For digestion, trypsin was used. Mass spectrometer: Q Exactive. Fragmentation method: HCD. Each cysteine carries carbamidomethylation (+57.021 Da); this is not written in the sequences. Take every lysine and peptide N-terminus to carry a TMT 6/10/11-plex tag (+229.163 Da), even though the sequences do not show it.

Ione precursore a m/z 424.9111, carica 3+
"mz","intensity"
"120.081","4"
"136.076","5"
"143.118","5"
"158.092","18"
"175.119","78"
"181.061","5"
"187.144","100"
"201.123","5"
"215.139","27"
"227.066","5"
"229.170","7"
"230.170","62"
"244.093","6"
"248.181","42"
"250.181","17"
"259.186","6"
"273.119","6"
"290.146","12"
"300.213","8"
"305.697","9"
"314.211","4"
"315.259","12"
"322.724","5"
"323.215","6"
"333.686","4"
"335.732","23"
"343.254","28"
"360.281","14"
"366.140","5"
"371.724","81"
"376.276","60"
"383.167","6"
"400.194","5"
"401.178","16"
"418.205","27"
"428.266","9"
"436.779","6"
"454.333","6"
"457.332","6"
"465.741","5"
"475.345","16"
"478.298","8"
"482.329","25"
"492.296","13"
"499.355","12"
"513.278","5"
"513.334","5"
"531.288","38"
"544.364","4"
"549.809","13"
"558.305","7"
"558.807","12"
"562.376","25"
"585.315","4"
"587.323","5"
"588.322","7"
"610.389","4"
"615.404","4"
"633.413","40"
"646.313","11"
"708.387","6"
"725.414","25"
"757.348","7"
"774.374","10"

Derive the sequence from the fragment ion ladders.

In neutral form, the 3+ precursor at m/z 424.9111 has a mass of 1271.711 Da.

The y ions, taken from the C-terminus, build up from water plus a proton (19.018):
y1 175.119: +156.101 = R
y2 290.146: +115.027 = D
y3 418.205: +128.059 = Q
y4 531.288: +113.083 = L/I
y5 646.313: +115.025 = D
y6 774.374: +128.061 = Q
Step from the final y ion to the whole peptide (MH+): 498.34 = a gap that may be L/I + R, after taking off the terminal +229.16 (this step gives no order)

Start at 1.007 (a proton) and follow the b series from the N-terminus:
b1 343.254: +342.247 = L/I with the terminal +229.16
b2 499.355: +156.101 = R

Match = LRQDLQDR, mass (calc.) = 1271.715 Da. The mass differences alone cannot distinguish L from I.

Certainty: 0.99
Identified fragments:
y1 175.12
y2 290.15
y3 418.21
y4 531.29
y5 646.31
y6 774.37
y7²⁺ 465.74
b1 343.25
b2 499.36
b2²⁺ 250.18
b3²⁺ 314.21
b4²⁺ 371.72
b5²⁺ 428.27
b6²⁺ 492.30
b7²⁺ 549.81
y1-NH3 158.09
y2-NH3 273.12
y3-H2O 400.19
y3-NH3 401.18
y4-H2O 513.28
y6-NH3 757.35
b2-NH3 482.33
b3-NH3 610.39
b3-NH3²⁺ 305.70
b4-NH3 725.41
a1 315.26
internal QD 244.09
intact tag 230.17